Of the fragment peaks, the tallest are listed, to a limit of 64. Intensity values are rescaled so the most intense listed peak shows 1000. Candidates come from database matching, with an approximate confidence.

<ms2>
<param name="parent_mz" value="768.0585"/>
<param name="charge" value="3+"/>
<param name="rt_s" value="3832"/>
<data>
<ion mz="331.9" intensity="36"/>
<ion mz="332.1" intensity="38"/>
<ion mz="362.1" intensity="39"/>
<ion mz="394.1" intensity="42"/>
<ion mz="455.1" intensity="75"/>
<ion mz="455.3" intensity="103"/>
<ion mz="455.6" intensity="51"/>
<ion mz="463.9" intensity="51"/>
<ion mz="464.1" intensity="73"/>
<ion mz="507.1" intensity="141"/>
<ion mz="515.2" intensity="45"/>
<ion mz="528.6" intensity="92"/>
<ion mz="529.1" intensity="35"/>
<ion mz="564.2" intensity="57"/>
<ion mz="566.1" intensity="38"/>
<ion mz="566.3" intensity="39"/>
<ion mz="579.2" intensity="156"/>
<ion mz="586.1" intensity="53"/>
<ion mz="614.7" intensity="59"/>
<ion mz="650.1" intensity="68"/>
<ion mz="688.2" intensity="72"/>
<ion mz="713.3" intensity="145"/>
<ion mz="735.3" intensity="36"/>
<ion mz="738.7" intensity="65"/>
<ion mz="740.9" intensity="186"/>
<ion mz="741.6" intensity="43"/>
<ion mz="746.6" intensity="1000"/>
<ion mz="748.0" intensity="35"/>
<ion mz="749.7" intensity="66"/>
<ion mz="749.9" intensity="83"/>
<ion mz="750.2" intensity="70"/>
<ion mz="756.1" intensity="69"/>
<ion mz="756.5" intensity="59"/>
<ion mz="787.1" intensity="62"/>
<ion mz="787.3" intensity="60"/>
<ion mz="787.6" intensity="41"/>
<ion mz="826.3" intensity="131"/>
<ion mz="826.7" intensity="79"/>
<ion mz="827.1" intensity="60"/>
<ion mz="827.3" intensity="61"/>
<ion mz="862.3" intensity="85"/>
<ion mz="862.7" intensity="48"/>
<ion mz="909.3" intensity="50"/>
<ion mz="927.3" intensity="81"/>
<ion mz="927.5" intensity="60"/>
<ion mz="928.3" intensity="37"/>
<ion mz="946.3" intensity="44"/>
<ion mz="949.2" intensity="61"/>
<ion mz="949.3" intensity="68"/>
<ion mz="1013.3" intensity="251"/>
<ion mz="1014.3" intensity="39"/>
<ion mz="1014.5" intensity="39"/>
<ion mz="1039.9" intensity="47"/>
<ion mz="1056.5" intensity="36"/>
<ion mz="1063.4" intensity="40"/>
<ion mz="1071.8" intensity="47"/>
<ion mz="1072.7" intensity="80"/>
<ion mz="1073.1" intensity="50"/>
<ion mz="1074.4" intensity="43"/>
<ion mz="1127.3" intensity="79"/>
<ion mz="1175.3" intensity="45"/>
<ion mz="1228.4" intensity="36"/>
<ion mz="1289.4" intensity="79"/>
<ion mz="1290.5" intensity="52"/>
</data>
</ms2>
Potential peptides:
- [TMTpro]-GFGFITFTNPEHASVAM[Oxidation]R	99%
Modified residues: a TMTpro tag on the N-terminus and oxidation on M17
Elemental formula: C98[13C]7H157N25[15N]2O29S
Calculated monoisotopic mass: 2301.1537 Da
Mass error: -0.0 ppm
Matched intensity: 35%
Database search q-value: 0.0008
Protein: RNA-binding protein 3 (RBM3, P98179)
Precursor neutral mass: 2301.154 Da
Ion assignments: {"362.1": "b1+", "394.1": "y7++", "507.1": "y9++", "564.2": "y10++", "566.3": "b3+", "579.2": "y5+", "614.7": "y11++", "650.1": "y6+", "688.2": "y12++", "713.3": "b4+", "738.7": "y13++", "749.9": "b11-NH3++ or b11-H2O++", "787.3": "y7+", "826.3": "b5+", "862.3": "b13++", "909.3": "b6-H2O+", "927.3": "b6+", "1013.3": "y9+", "1014.3": "y9+ 13C", "1074.4": "b7+", "1127.3": "y10+", "1228.4": "y11+"}

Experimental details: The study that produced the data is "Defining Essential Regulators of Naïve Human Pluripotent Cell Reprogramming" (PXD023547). Source organism: Homo sapiens. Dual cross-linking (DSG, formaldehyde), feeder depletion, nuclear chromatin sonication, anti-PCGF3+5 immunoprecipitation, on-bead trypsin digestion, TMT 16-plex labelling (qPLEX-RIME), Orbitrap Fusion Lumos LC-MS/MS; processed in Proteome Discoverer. Sample conditions: material: pluripotent stem cell chromatin; extract: anti-PCGF3+5 chromatin immunoprecipitation (RIME). Protease for the digest: trypsin. Mass spectrometer: Orbitrap Fusion Lumos. Fragmentation method: CID. Expect fragment mass errors of up to 0.5 m/z.